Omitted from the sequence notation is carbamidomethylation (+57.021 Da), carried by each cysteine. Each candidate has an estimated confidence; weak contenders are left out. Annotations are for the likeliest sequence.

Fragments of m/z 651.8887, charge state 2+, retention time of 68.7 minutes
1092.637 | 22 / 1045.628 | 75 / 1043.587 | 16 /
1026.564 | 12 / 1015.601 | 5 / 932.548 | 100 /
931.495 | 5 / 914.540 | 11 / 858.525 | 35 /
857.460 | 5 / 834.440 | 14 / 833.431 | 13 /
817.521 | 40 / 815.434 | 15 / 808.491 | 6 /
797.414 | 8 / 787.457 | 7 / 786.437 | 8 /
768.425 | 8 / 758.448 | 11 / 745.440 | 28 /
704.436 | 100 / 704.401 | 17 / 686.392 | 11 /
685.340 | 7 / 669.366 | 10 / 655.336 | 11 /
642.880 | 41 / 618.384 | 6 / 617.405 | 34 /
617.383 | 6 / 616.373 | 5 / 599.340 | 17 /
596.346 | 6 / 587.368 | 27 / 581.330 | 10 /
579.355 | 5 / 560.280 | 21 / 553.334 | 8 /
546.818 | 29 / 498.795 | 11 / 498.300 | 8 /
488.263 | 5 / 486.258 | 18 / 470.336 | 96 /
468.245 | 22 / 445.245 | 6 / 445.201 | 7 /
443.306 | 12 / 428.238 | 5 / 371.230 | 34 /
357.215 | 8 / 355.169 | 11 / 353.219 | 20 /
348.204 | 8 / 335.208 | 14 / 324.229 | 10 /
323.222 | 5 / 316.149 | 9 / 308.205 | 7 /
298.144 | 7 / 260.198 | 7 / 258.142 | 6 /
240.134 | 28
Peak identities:
260.198 → y2
470.336 → y4
617.405 → y5
704.436 → y6
817.521 → y7
932.548 → y8
1045.628 → y9
587.368 → y10²⁺
371.230 → b3
486.258 → b4
599.340 → b5
1043.587 → b9
914.540 → y8-H2O
240.134 → b2-H2O
353.219 → b3-H2O
468.245 → b4-H2O
581.330 → b5-H2O
815.434 → b7-H2O
1026.564 → b9-NH3
642.880 → prec-H2O²⁺
316.149 → int DLS
324.229 → int PLI
357.215 → int KLD
445.245 → int LSFP
Proposed sequence: EKLDLSFPLIK
ID confidence: confident, 99%
Chemical formula: C62H103N13O17
Precursor error: +2.6 ppm
Explained intensity: 64%
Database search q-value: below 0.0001
Order taken from the database: P8-L9, I10-K11

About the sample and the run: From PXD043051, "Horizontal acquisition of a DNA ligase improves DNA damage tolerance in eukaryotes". Biological source: Adineta vaga. Recorded for this sample: material: whole animal soluble protein extract. The enzyme used for digestion was trypsin. Acquired on timsTOF Pro.